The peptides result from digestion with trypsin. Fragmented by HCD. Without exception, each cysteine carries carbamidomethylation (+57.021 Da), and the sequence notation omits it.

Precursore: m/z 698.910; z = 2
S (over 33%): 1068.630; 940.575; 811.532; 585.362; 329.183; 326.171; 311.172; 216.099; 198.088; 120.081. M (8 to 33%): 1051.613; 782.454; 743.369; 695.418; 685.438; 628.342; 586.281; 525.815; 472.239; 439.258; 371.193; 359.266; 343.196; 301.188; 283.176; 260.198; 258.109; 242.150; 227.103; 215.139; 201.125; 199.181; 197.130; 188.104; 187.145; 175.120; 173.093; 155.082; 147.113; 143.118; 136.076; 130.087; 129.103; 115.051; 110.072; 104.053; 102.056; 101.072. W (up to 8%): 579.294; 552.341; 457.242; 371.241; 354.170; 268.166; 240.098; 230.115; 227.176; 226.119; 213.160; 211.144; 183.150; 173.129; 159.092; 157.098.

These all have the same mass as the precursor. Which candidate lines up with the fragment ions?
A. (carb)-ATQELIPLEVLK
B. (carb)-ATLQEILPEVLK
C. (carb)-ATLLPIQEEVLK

Answer: B

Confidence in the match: secure, 99%
Peak identities:
y1	147.113
y2	260.198
y3	359.266
y5	585.362
y7	811.532
y8	940.575
y9	1068.630
b1	115.051
b2	216.099
b3	329.183
b4	457.242
b5	586.281
y1-H2O	129.103
y1-NH3	130.087
y9-NH3	1051.613
y9-H2O 2+	525.815
b2-H2O	198.088
b3-H2O	311.172
a2	188.104
a3	301.188
internal-LP-CO	183.150
internal-TL-CO	187.145
internal-TL-H2O	197.130
internal-IL-CO	199.181
internal-LP	211.144
internal-VL	213.160
internal-TL	215.139
internal-PE	227.103
internal-IL	227.176
internal-QE-CO	230.115
internal-QE-H2O	240.098
internal-LQ	242.150
internal-QE	258.109
internal-PEV	326.171
internal-TLQ	343.196
internal-LQE	371.193
internal-LPEV	439.258
internal-TLQE	472.239
imm(Q)	101.072
imm(E)	102.056